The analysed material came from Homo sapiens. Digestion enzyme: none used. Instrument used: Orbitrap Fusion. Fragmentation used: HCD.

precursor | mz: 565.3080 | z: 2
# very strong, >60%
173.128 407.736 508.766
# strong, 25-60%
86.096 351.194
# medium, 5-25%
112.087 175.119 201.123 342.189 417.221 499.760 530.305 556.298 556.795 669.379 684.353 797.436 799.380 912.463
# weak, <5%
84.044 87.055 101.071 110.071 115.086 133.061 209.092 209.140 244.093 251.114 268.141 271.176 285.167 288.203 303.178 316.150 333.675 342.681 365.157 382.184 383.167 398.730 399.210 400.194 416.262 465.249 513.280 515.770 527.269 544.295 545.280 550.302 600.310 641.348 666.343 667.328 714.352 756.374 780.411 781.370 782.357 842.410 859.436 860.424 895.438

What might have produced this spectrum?
SLDQRNQRL
ID confidence: 99%
Competing matches: n/a

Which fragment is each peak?
- 84.044: imm. Q-NH3
- 86.096: imm. L/I
- 87.055: imm. N
- 101.071: imm. Q
- 112.087: imm. R-NH3
- 173.128: a2+
- 201.123: b2+
- 244.093: DQ internal
- 271.176: y2-NH3+
- 285.167: QR internal
- 288.203: y2+
- 316.150: b3+
- 399.210: QRN internal
- 400.194: DQR internal
- 407.736: y6++
- 416.262: y3+
- 465.249: y7++
- 499.760: b8++
- 513.280: y4-NH3+
- 527.269: QRNQ internal
- 530.305: y4+
- 556.298: parent-H2O++
- 556.795: parent-NH3++
- 600.310: b5+
- 669.379: y5-NH3+
- 714.352: b6+
- 797.436: y6-NH3+
- 842.410: b7+
- 912.463: y7-NH3+

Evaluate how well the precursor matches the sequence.
The expected m/z is 565.3073, making the error +1.3 ppm.

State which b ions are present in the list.
b2, b3, b5, b6, b7 and b8.

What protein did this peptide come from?
COP9 signalosome complex subunit 7a (COPS7A, Q9UBW8), residues 144 to 152.